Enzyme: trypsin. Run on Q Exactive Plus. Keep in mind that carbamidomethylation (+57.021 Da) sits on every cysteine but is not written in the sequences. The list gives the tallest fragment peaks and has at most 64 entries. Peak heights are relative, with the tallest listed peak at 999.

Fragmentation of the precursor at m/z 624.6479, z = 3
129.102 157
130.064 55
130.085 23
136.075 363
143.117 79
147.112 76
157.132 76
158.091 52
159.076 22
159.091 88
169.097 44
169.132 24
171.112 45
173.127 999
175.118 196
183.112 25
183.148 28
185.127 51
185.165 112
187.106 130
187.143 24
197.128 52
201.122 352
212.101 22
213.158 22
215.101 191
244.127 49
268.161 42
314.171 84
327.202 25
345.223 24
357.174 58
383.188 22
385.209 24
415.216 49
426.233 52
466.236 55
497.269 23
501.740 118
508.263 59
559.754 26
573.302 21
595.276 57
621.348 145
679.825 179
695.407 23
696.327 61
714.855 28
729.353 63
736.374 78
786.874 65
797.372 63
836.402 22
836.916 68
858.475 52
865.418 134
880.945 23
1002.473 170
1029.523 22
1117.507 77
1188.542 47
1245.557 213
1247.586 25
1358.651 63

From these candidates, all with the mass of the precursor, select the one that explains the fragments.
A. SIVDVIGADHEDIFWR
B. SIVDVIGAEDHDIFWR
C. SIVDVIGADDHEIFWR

Option A.

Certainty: 0.99
Labelled peaks:
mz,ion
173.127,a2
201.122,b2
1245.557,y10
175.118,y1
215.101,int(VD)
679.825,y11 2+
1002.473,y7
621.348,y4
865.418,y6
187.106,int(VD-CO)
501.740,y7 2+
185.165,int(IV-CO)
159.091,immonium W
314.171,int(VDV)
143.117,int(IG-CO)
736.374,y5
1117.507,y8
786.874,y13 2+
729.353,y12 2+
1358.651,y11
508.263,y3
357.174,int(IGAD)
158.091,y1-NH3
415.216,b4
1188.542,y9
171.112,int(IG)
183.112,b2-H2O
385.209,int(DVIG)
836.402,y14 2+
213.158,int(IV)